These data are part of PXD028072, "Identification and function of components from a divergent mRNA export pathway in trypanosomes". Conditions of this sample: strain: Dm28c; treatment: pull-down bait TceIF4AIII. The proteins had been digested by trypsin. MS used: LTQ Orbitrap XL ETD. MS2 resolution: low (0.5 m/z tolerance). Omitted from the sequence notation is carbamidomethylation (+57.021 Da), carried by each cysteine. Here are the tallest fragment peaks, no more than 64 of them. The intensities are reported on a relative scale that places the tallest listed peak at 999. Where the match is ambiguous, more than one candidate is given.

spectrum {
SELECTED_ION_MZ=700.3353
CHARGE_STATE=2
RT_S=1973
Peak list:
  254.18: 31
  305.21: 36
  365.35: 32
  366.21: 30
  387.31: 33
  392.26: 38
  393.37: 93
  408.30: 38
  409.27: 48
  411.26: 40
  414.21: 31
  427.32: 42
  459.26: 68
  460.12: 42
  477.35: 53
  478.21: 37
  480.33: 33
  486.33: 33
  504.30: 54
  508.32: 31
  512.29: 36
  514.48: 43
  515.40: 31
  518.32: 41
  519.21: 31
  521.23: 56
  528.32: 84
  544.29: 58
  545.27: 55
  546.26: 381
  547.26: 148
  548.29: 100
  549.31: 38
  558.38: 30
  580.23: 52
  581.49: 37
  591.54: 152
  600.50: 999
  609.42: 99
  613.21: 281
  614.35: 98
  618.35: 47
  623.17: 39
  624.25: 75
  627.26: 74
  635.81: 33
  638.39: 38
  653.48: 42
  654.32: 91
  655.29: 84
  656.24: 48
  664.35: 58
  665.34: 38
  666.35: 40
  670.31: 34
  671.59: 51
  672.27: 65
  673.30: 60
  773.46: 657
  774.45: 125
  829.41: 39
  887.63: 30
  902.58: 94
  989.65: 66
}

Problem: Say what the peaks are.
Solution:
* 393.37 = b4-H2O
* 411.26 = b4
* 480.33 = b5-H2O
* 591.54 = y11-H2O²⁺
* 600.50 = y11²⁺
* 609.42 = b6-H2O
* 773.46 = y7
* 774.45 = y7+i
* 902.58 = y8
* 989.65 = y9

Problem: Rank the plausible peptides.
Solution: EAPLSEPGAMQNR
Certainty: high
Alternative assignments: none found

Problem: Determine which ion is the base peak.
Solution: The ion observed at m/z 600.50 is y11²⁺. It represents the last 11 residues (PLSEPGAMQNR), charge 2+.

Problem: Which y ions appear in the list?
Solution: y7, y8, y9 and y11.

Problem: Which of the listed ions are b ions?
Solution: b4.